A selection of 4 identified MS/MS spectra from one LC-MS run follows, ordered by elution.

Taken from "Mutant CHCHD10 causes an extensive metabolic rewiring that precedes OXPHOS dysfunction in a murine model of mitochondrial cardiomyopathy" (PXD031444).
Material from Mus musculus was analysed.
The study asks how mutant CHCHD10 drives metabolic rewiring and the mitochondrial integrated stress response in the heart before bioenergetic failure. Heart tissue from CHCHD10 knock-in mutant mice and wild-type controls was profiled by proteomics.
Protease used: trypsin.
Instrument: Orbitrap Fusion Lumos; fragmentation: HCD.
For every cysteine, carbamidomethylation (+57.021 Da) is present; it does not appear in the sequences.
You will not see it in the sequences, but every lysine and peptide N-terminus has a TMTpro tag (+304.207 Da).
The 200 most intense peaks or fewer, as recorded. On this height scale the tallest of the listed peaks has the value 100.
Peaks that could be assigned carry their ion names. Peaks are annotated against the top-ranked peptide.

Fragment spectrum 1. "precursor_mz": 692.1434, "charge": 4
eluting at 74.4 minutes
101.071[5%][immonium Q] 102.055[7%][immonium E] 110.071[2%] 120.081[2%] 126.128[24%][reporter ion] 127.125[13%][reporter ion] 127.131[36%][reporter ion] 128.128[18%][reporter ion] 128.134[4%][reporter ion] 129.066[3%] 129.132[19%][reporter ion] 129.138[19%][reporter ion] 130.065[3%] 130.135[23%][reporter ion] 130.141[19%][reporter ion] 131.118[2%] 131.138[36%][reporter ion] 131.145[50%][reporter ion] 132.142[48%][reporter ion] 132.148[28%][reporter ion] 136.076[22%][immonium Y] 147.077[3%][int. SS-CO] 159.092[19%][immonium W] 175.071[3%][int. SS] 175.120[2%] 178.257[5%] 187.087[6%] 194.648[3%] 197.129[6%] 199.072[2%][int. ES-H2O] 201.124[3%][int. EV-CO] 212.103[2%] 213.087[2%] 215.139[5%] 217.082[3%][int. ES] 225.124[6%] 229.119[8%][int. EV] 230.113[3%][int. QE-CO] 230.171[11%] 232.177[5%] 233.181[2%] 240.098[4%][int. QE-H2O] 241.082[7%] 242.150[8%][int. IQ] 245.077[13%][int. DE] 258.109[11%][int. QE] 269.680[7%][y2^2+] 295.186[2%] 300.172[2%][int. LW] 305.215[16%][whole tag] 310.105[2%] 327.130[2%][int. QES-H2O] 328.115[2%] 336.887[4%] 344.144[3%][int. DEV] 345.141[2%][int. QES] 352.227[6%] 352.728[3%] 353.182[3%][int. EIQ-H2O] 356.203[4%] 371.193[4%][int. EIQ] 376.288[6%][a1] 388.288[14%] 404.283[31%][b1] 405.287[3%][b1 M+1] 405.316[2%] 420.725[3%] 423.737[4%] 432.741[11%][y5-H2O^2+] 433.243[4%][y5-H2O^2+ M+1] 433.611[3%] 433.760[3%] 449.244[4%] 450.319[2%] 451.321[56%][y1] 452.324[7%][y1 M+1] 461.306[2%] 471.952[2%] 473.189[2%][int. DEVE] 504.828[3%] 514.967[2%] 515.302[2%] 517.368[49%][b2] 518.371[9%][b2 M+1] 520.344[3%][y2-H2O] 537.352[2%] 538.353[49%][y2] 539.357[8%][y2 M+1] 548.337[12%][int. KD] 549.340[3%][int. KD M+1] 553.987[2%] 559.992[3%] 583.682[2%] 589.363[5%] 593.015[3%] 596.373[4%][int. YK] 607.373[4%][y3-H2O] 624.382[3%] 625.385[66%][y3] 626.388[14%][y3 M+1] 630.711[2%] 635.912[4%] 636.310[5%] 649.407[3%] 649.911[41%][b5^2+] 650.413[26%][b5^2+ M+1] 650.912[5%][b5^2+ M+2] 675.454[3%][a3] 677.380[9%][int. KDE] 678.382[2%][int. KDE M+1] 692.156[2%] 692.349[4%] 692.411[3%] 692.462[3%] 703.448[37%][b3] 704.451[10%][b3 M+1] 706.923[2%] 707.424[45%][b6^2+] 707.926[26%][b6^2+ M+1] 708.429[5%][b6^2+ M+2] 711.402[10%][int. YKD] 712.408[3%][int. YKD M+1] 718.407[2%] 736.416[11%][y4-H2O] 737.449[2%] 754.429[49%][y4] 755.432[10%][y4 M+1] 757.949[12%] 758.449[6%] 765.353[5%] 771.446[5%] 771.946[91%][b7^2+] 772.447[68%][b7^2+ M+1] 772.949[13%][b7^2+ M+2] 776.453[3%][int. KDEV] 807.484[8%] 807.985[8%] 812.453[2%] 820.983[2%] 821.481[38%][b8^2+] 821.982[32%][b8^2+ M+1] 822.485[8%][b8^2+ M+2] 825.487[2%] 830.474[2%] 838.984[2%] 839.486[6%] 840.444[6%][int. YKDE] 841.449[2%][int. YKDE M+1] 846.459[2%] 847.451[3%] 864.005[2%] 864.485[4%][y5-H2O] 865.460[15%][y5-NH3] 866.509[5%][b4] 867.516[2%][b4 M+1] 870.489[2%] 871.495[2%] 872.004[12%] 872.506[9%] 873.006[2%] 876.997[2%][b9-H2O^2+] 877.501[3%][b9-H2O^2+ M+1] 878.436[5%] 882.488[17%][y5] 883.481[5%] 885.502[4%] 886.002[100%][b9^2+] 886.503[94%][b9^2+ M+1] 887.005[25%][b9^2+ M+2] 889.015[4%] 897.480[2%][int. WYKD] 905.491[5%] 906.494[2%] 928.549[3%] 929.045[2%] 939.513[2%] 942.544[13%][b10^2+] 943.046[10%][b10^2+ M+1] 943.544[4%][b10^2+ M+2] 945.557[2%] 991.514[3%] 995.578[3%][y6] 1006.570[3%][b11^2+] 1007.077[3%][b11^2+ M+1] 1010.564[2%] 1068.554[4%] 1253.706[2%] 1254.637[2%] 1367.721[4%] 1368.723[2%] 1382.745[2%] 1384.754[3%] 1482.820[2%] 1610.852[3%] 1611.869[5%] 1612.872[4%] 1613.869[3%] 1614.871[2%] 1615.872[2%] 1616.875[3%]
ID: VLWYKDEVEIQESSK
Assignment confidence: 99%
Mods: only the fixed ones | Molecular formula: C108[13C]21H204N22[15N]6O37 | Calculated monoisotopic mass: 2764.5469 Da | Cleavages seen: 14 of 14

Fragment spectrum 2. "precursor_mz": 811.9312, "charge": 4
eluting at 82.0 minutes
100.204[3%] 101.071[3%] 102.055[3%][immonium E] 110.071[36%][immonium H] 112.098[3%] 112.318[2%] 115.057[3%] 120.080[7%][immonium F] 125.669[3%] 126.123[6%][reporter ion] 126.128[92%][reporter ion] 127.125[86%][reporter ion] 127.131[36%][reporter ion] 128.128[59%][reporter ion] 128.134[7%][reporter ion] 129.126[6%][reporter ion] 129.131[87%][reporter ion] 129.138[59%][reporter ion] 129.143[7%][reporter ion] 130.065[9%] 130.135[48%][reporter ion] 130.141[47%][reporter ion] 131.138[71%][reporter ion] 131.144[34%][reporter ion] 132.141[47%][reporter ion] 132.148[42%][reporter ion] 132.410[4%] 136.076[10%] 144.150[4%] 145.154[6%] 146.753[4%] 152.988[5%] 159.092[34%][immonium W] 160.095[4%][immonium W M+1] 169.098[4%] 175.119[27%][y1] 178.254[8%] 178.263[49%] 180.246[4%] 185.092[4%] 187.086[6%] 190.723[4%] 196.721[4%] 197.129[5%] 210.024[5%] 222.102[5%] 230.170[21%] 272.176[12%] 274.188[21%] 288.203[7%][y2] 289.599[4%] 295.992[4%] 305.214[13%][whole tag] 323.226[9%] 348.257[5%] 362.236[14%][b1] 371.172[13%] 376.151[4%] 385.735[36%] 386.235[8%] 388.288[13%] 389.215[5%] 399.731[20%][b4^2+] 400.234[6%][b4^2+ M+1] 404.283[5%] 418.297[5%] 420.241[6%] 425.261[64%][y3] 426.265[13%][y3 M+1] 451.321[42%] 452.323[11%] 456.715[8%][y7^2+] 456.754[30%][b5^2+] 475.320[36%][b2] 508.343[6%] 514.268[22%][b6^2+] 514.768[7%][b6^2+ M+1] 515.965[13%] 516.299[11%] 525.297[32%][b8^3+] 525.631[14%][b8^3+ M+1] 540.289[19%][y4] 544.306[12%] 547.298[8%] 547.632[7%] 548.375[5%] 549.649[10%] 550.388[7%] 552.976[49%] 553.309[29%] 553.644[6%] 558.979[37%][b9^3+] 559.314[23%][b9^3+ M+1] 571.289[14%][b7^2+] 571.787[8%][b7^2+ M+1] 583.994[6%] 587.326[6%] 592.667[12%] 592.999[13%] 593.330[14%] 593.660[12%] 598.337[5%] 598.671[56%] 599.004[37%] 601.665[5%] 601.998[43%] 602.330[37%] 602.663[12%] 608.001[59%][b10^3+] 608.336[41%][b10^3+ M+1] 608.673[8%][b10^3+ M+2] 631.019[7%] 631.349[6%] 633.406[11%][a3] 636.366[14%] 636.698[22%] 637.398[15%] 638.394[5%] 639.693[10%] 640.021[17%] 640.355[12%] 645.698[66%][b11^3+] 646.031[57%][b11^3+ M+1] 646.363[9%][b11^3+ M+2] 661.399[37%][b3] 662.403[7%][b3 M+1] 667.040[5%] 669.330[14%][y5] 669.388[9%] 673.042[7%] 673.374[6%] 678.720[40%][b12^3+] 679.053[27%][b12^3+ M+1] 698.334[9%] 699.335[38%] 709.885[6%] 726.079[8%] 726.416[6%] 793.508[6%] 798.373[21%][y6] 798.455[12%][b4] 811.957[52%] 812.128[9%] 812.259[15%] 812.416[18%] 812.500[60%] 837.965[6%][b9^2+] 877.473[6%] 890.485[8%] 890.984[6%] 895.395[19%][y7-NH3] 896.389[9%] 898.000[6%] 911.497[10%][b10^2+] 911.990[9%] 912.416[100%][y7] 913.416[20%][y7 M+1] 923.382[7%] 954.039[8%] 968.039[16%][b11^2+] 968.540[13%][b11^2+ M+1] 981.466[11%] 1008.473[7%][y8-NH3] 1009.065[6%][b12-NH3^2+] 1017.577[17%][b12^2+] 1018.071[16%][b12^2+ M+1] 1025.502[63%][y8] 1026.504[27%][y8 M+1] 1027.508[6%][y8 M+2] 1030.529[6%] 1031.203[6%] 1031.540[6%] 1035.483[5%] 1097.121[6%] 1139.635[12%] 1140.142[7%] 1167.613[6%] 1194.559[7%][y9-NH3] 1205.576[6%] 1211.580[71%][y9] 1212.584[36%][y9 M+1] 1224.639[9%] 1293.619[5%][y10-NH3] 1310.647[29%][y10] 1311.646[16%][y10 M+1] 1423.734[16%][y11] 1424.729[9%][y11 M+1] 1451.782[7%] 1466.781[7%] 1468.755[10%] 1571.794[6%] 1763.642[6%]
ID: GIWHNDNKTFLVWINEEDHLR
Assignment confidence: 90%
Mods: only the fixed ones | Molecular formula: C136[13C]14H224N36[15N]4O40 | Calculated monoisotopic mass: 3243.7075 Da | Cleavages seen: 20 of 20

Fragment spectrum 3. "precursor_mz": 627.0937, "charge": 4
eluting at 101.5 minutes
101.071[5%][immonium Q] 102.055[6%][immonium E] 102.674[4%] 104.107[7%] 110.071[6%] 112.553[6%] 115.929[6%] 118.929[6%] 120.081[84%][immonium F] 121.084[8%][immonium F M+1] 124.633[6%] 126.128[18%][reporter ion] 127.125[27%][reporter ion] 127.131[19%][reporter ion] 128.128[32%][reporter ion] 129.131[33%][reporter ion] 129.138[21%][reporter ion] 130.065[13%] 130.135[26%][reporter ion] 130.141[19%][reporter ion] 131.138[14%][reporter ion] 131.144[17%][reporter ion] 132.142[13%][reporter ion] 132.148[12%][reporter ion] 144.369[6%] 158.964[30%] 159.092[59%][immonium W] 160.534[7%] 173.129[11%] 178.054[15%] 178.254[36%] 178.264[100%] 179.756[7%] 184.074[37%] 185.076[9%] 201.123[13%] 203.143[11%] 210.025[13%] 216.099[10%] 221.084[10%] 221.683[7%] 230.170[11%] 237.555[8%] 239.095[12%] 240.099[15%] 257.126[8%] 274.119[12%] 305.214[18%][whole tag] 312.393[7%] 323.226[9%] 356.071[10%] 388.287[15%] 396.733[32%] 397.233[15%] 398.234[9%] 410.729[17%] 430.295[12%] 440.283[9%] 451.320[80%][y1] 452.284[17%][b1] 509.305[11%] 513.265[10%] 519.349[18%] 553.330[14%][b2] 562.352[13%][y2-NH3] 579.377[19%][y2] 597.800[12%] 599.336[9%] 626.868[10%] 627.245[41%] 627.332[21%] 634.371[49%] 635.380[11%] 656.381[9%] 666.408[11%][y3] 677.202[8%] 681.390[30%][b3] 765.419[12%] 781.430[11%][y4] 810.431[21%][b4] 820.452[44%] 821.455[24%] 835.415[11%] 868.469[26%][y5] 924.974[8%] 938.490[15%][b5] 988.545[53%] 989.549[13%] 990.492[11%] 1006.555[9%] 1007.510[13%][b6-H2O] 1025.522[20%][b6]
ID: FTQEQSWLSLISDSQK
Assignment confidence: 99%
Mods: only the fixed ones | Molecular formula: C100[13C]14H179N23[15N]4O35 | Calculated monoisotopic mass: 2504.3408 Da | Cleavages seen: 11 of 15

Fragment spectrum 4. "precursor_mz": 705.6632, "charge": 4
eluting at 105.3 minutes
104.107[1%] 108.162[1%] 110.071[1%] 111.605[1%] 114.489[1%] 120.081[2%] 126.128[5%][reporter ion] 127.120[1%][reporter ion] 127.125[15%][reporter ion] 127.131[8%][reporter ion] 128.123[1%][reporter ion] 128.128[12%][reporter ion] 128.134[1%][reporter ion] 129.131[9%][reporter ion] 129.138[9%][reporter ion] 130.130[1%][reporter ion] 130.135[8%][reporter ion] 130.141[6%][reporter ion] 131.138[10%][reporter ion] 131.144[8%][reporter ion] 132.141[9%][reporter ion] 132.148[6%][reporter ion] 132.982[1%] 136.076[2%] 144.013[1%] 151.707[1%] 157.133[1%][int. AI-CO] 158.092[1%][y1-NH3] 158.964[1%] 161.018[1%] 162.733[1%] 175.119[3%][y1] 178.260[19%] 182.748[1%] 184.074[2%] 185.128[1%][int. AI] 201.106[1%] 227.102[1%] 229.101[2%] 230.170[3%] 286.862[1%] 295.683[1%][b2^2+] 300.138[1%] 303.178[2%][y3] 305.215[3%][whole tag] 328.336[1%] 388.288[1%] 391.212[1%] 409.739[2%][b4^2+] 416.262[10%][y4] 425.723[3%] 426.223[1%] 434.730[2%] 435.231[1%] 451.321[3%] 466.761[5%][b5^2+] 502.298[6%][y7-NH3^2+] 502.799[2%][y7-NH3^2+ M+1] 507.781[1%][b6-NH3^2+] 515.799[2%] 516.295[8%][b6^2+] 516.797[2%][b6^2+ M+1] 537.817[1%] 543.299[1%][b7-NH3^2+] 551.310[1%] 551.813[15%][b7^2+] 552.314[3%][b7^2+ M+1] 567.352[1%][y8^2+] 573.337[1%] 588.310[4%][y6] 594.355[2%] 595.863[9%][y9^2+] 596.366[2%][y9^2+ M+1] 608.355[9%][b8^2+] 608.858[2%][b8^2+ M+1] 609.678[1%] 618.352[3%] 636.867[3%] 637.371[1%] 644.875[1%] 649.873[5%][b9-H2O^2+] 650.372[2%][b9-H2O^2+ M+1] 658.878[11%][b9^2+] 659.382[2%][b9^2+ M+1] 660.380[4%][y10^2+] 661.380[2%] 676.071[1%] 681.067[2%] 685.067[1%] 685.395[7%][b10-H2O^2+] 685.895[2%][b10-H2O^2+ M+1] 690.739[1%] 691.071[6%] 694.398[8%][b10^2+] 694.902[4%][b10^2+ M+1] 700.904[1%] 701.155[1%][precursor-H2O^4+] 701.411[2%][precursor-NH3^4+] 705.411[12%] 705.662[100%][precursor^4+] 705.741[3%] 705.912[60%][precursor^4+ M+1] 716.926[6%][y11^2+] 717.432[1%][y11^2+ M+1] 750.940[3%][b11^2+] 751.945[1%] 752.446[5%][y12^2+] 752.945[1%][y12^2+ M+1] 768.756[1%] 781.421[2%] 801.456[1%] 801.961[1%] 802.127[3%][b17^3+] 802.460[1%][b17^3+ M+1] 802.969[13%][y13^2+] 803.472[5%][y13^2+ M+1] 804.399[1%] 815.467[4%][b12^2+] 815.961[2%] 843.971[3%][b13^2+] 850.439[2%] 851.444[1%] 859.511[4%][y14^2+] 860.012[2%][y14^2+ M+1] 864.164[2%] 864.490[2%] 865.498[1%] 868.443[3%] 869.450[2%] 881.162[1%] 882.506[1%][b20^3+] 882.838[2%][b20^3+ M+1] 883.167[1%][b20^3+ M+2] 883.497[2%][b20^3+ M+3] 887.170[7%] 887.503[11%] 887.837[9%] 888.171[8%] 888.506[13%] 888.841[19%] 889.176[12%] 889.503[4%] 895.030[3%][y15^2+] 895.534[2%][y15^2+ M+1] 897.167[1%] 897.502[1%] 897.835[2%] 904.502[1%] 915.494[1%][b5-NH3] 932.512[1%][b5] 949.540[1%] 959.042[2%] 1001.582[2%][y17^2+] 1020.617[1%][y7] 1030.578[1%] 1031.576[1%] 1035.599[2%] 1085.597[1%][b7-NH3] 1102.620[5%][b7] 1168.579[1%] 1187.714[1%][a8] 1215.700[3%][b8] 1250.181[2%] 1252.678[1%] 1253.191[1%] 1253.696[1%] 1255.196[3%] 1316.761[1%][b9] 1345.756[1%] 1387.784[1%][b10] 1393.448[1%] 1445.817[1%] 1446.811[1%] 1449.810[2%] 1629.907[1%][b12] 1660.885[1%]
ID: REVENVAITALEGLKGDLAGR
Assignment confidence: 99%
Mods: only the fixed ones | Molecular formula: C110[13C]14H213N31[15N]4O38 | Calculated monoisotopic mass: 2818.6162 Da | Cleavages seen: 16 of 20